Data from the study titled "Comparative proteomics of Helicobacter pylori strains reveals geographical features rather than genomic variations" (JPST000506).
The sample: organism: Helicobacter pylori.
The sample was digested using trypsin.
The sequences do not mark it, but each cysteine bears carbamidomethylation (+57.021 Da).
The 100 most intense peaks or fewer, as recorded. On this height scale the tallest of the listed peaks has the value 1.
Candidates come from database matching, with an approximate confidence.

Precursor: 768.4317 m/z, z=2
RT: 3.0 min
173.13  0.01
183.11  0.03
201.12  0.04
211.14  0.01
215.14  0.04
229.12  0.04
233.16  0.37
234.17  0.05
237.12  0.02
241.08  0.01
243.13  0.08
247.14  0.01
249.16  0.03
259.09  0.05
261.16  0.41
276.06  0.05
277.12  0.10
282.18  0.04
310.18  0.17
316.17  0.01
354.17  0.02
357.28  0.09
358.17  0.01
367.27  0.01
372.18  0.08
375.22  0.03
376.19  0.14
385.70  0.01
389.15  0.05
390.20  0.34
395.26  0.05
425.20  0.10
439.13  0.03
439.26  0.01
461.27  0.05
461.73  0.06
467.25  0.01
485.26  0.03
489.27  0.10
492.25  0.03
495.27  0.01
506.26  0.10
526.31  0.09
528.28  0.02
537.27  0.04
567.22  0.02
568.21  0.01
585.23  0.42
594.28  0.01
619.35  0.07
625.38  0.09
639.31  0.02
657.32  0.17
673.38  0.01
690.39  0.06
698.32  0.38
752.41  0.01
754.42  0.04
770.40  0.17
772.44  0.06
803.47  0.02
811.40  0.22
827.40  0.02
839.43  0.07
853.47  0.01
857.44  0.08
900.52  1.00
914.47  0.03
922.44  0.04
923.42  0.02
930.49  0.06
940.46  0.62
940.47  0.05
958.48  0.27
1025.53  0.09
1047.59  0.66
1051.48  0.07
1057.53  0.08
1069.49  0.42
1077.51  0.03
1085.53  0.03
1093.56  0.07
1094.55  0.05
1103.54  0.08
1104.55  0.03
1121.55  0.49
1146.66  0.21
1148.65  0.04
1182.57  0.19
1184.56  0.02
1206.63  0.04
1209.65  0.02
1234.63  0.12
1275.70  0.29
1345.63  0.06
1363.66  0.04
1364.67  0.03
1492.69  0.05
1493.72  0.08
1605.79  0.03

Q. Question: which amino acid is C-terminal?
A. Lysine, symbol K.

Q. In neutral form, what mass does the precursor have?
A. Take the m/z, subtract 1.00728, multiply what remains by 2, and you get 1534.849 Da.

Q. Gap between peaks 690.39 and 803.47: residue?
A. They sit 113.08 apart, and that matches leucine or isoleucine (L/I) (residue mass 113.08).

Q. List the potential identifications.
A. LFEVFPLALMVEK 99%

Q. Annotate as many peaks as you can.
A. y8+ 900.52 | y9+ 1047.59 | b2+ 261.16 | a2+ 233.16 | b3+ 390.20 | y11+ 1275.70 | y10+ 1146.66 | internal-FEV 376.19 | y4+ 506.26 | b4+ 489.27 | internal-PLALM 526.31 | internal-PLALMV 625.38 | y5+ 619.35 | y6+ 690.39 | a2+ isotope 234.17 | internal-PLAL 395.26 | a4+ 461.27 | internal-PLA 282.18 | y3+ 375.22 | y7+ 803.47 | internal-FEV-H2O 358.17 | internal-ALM 316.17

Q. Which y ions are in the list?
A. y3, y4, y5, y6, y7, y8, y9, y10 and y11.

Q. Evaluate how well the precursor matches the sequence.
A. Theoretical m/z = 768.4307, thus error = +1.3 ppm.

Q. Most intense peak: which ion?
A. The peak at m/z 900.52 comes from y8+, that is, the last 8 residues (PLALMVEK), charge 1+.

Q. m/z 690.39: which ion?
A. The peak at m/z 690.39 belongs to y6+, i.e. the last 6 residues (ALMVEK), charge 1+.